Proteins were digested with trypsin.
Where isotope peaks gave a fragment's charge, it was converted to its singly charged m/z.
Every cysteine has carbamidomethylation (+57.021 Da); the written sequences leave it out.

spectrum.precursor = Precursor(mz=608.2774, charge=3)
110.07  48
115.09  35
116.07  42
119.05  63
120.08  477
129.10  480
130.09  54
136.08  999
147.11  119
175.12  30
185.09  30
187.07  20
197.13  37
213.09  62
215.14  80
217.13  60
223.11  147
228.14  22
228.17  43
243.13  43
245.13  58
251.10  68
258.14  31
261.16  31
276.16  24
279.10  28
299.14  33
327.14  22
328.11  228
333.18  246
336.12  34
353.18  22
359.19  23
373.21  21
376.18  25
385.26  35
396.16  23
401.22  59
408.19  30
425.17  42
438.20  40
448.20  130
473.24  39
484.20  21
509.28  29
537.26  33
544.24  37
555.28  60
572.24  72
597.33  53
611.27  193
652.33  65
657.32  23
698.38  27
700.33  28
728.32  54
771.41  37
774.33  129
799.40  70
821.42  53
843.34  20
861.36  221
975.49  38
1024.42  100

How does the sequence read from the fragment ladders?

The precursor, m/z 608.2774 with charge state 3+, has neutral mass 1821.810 Da.

In the y series, reading runs from the C-terminus and begins at water plus a proton (19.018):
y1 147.11: +128.09 = K
y2 276.16: +129.05 = E
y3 333.18: +57.02 = G
y4 448.20: +115.02 = D
y5 611.27: +163.07 = Y
y6 774.33: +163.06 = Y
y7 861.36: +87.03 = S
y8 1024.42: +163.06 = Y
From the last y ion to the intact peptide (MH+): 798.40 = a gap of unknown composition

b series (read from the N-terminus; start 1.007, a proton):
b2 228.17: +227.16 = a gap that could be K + V
b? 555.28: +327.11 = a gap of unknown composition
b? 652.33: +97.05 = P
b? 799.40: +147.07 = F

These singly charged ions give only part of the sequence: [227.16][327.11]PFYSYYDGEK.

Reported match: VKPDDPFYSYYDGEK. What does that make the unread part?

- VK: calculated 227.163, observed 227.16
- PDD: calculated 327.107, observed 327.11
Total: 1821.810 Da calculated, 1821.810 Da from the precursor.

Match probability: 0.99
Explained peaks: imm F (120.08); y1-18 (129.10); y1-17 (130.09); imm Y (136.08); y1 (147.11); PD-28 internal (185.09); GE internal (187.07); PD internal (213.09); PF-28 internal (217.13); YS-28 internal (223.11); b2 (228.17); PF internal (245.13); YS internal (251.10); y2-18 (258.14); y2 (276.16); YD internal (279.10); PDD internal (328.11); y3 (333.18); YDG internal (336.12); PFY internal (408.19); PDDP internal (425.17); y4 (448.20); b5-18 (537.26); b5 (555.28); PDDPF internal (572.24); y5 (611.27); b6 (652.33); a7 (771.41); y6 (774.33); b7 (799.40); y7-18 (843.34); y7 (861.36); y8 (1024.42)